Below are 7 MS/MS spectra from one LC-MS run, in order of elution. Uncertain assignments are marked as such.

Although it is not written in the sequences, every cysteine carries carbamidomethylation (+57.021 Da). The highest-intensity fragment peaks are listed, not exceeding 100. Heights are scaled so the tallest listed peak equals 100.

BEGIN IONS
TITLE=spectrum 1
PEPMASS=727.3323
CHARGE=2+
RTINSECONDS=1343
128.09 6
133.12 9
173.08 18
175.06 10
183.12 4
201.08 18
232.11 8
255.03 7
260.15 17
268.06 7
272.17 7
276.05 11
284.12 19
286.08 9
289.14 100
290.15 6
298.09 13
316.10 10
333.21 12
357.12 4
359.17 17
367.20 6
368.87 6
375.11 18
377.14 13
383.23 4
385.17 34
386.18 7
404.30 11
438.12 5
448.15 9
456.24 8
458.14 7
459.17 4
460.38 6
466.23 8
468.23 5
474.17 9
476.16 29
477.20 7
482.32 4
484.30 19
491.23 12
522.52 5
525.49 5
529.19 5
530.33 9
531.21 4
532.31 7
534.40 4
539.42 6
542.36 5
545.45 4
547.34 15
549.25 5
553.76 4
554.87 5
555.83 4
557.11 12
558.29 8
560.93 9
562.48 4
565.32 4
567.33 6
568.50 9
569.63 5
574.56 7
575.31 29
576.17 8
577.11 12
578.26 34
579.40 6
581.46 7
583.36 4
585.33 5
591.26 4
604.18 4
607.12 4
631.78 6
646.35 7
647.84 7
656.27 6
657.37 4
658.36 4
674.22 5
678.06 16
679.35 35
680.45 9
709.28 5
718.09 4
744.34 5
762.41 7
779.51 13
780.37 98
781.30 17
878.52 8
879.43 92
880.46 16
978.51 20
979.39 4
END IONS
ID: VTDCVVTTSSN(+0.98)NR
Chance of being right: 0.95
Other possibilities: VTDCVVTTSSNN(+0.98)R (0.05)
Too few site-determining ions to place the modification firmly.
Peaks accounted for for the leading candidate: 173.08 a2, 175.06 y1, 183.12 b2-H2O, 201.08 b2, 272.17 y2-NH3, 289.14 y2, 298.09 b3-H2O, 316.10 b3, 404.30 y3, 448.15 a4, 458.14 b4-H2O, 474.17 y4-NH3, 476.16 b4, 477.20 b4 iso1, 491.23 y4, 547.34 a5, 575.31 b5, 576.17 b5 iso1, 578.26 y5, 579.40 y5 iso1, 646.35 a6, 656.27 b6-H2O, 678.06 y12++, 679.35 y6, 680.45 y6 iso1, 762.41 y7-H2O, 780.37 y7, 781.30 y7 iso1, 879.43 y8, 880.46 y8 iso1, 978.51 y9, 979.39 y9 iso1

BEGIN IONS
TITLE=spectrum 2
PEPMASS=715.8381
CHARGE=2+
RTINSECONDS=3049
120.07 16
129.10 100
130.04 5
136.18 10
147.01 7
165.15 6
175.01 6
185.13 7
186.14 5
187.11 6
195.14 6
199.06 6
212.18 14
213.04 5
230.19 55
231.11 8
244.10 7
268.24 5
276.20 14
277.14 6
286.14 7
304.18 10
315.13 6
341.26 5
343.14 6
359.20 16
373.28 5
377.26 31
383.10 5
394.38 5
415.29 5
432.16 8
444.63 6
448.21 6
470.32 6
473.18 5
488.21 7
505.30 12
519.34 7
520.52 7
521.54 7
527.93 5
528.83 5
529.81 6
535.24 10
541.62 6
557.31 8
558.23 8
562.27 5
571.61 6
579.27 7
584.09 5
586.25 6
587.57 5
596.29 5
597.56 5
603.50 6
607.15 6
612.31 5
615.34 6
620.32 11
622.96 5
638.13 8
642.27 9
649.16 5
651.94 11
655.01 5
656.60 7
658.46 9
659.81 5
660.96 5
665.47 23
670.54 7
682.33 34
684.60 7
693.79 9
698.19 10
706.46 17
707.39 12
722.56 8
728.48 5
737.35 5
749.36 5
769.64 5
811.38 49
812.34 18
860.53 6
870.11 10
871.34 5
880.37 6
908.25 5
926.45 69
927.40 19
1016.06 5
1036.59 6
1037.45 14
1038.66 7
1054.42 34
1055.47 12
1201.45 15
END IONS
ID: TKFQN(+0.98)EFSSWR
Chance of being right: 0.99
Peaks accounted for: 120.07 F immonium, 212.18 b2-H2O, 230.19 b2, 359.20 b3-H2O, 377.26 b3, 448.21 y3, 488.21 b4-NH3, 505.30 b4, 535.24 y4, 620.32 b5, 665.47 y10++, 682.33 y5, 749.36 b6, 811.38 y6, 812.34 y6 iso1, 926.45 y7, 927.40 y7 iso1, 1037.45 y8-NH3, 1054.42 y8, 1055.47 y8 iso1, 1201.45 y9

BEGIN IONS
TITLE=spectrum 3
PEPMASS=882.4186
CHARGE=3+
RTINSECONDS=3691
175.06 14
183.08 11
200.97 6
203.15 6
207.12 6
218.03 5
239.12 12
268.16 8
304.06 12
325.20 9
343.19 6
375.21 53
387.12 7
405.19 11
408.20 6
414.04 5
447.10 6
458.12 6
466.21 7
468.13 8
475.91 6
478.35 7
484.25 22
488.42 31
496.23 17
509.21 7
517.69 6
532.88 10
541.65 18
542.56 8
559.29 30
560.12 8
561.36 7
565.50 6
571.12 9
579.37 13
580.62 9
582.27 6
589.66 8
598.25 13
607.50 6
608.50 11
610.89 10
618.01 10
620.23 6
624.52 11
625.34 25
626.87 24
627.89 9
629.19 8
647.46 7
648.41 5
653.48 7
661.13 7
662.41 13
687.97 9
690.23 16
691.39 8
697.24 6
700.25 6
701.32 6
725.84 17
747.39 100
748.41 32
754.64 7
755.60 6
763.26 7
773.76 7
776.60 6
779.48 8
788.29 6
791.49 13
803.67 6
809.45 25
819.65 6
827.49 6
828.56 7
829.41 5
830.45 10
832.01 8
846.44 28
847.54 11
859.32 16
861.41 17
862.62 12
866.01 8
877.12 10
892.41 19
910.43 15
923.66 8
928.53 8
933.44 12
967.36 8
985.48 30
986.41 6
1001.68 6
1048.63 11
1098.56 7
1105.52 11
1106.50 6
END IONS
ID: HTTGVETTTGPLGAGCGN(+0.98)SVGMAIAER
Chance of being right: 0.90
Other possibilities: HTTGVETTTGPLGAGCGNSVGMAIAER with an M+1 precursor (0.05)
A deamidated peptide is hard to tell from a heavier isotope of the unmodified one.
Peaks accounted for for the leading candidate: 175.06 y1, 239.12 b2, 304.06 y2, 375.21 y3, 488.42 y4, 496.23 b5, 559.29 y5, 560.12 y5 iso1, 598.25 b12++, 618.01 b13-H2O++, 625.34 b6, 626.87 b13++, 690.23 y6, 691.39 y6 iso1, 725.84 y15++, 747.39 y7, 748.41 y7 iso1, 809.45 b8-H2O, 827.49 b8, 846.44 y8, 847.54 y8 iso1, 859.32 y18++, 928.53 b9, 933.44 y9, 985.48 b10, 986.41 b10 iso1, 1048.63 y10, 1105.52 y11, 1106.50 y11 iso1

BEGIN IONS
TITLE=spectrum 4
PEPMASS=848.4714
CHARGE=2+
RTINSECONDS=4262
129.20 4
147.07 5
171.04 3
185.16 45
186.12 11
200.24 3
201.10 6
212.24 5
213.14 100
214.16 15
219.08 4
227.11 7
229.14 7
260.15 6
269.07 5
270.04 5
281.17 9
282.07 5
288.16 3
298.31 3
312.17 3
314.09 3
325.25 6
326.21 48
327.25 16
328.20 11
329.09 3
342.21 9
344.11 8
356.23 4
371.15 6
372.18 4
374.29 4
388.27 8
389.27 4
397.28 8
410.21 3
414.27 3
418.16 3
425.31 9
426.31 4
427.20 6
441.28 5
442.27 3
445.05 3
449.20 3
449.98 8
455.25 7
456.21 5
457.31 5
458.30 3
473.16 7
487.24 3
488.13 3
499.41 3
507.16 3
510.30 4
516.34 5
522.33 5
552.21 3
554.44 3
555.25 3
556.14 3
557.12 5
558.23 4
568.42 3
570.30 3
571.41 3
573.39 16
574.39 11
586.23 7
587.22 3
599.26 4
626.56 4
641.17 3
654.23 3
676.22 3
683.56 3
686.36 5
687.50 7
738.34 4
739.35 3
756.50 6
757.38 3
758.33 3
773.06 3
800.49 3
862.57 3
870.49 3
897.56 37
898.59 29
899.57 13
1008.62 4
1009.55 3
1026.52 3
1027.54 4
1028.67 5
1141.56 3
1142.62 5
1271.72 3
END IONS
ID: VLIVEDEPNLGQQLK with an M+1 precursor
Chance of being right: 0.99
Peaks accounted for: 147.07 y1, 185.16 a2, 213.14 b2, 260.15 y2, 298.31 a3, 326.21 b3, 388.27 y3, 397.28 a4, 425.31 b4, 516.34 y4, 554.44 b5, 573.39 y5, 686.36 y6, 800.49 y7, 897.56 y8, 1008.62 y9-H2O, 1026.52 y9, 1141.56 y10

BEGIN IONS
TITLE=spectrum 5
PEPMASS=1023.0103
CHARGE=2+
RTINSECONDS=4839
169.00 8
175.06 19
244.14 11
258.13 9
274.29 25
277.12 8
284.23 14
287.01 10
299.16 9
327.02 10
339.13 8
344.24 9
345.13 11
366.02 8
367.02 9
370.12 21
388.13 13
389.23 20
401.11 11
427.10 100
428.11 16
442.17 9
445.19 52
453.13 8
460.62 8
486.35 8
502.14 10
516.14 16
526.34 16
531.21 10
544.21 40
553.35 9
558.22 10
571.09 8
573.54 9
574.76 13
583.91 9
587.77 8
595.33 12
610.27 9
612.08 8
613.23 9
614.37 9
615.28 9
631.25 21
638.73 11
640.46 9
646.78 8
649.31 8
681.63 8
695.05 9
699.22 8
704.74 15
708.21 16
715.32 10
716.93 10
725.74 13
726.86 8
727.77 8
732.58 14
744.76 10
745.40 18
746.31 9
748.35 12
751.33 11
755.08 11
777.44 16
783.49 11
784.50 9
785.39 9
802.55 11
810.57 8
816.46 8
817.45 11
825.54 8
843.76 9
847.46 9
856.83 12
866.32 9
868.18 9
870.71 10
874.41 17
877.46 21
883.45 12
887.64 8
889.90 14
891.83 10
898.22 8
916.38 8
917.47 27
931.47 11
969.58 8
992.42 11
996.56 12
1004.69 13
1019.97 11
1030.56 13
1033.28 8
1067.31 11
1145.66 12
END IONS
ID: (+43.01)-GADTGVSPVSTITAENLDVR
Chance of being right: 0.90
Peaks accounted for: 175.06 y1, 274.29 y2, 287.01 b3, 370.12 b4-H2O, 388.13 b4, 389.23 y3, 427.10 b5-H2O, 428.11 b5-H2O iso1, 445.19 b5, 544.21 b6, 613.23 b7-H2O, 631.25 b7, 745.40 y6, 746.31 y6 iso1, 816.46 y7, 917.47 y8, 1030.56 y9

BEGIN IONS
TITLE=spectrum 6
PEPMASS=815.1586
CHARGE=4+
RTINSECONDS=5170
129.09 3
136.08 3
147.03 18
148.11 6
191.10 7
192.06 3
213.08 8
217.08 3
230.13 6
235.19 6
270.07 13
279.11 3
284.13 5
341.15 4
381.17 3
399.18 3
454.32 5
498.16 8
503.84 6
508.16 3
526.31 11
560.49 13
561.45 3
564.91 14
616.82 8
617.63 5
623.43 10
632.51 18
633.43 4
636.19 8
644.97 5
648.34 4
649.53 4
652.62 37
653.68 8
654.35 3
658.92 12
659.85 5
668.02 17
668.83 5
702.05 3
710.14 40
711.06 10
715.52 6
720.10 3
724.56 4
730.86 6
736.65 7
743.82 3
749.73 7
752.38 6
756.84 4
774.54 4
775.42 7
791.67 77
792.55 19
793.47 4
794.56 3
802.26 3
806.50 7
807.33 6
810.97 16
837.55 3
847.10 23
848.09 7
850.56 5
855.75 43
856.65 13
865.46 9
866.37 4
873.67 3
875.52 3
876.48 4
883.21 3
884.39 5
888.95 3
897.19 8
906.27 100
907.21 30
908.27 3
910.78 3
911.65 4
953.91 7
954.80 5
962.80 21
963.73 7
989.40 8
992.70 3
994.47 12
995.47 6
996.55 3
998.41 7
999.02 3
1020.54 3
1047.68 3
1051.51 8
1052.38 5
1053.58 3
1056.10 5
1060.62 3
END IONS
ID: unidentified

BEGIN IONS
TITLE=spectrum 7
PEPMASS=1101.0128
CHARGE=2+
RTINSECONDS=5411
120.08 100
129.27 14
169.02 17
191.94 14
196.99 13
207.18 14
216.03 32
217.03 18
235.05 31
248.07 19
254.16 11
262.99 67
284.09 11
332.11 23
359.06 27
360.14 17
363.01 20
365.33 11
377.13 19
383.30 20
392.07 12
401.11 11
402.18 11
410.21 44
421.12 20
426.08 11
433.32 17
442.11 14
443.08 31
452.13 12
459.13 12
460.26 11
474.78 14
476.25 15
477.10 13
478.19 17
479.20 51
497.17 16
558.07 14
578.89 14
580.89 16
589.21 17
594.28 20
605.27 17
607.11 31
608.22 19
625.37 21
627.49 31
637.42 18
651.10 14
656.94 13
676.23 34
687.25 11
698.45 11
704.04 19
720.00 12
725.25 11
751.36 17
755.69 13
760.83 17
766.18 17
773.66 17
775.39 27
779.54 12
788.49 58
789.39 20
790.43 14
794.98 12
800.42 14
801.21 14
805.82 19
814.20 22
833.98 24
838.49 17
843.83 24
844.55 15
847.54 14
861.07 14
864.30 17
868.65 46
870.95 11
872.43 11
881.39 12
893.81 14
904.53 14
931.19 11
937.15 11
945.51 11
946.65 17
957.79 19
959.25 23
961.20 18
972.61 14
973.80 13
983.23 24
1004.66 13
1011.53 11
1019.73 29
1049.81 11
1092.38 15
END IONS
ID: FDFSQPVGMTADDIAEVETK with an M+1 precursor
Chance of being right: 0.99
Peaks accounted for: 235.05 a2, 248.07 y2, 262.99 b2, 377.13 y3, 410.21 b3, 476.25 y4, 479.20 b4-H2O, 497.17 b4, 605.27 y5, 625.37 b5, 676.23 y6, 788.49 y15++, 904.53 y8

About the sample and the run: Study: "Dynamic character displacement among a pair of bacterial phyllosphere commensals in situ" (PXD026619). Species in the dataset: Rhizobium sp. Leaf68 and Sphingomonas sp. Leaf257. Proteins were proteolysed with trypsin. Measured on Orbitrap Fusion (HCD). MS2 resolution: low (0.5 m/z tolerance).